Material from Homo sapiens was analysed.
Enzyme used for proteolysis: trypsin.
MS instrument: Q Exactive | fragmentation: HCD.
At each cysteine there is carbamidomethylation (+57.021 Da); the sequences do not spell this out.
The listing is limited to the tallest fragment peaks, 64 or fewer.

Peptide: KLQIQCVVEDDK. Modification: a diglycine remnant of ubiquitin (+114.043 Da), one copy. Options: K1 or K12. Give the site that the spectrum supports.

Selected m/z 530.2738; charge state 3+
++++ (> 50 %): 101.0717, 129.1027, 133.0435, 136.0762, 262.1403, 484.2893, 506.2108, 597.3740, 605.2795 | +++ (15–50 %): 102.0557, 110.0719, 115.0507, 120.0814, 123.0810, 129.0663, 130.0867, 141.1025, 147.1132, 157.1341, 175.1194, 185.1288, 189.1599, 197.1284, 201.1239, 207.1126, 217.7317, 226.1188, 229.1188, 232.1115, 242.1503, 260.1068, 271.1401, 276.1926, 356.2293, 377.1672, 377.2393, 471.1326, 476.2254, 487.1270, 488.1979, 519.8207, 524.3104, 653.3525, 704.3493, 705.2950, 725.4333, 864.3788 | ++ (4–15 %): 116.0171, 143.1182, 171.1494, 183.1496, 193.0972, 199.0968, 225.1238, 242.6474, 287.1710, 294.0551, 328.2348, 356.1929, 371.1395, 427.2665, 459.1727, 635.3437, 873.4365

Localization to K1 is in line with y2 at 262.1403, b3 at 484.2893 and y5 at 605.2795; localization to K12 is not. The modified residue is K1: K[GG]LQIQCVVEDDK.

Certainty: 0.99
Annotated peaks:
- 147.11: y1
- 262.14: y2
- 377.17: y3
- 506.21: y4
- 605.28: y5
- 704.35: y6
- 864.38: y7
- 356.23: b2
- 484.29: b3
- 242.65: b3^2+
- 597.37: b4
- 725.43: b5
- 129.10: y1-H2O
- 130.09: y1-NH3
- 488.20: y4-H2O
- 328.23: a2
- 459.17: int VEDD
- 101.07: immonium Q
- 102.06: immonium E
- 133.04: immonium C(cam)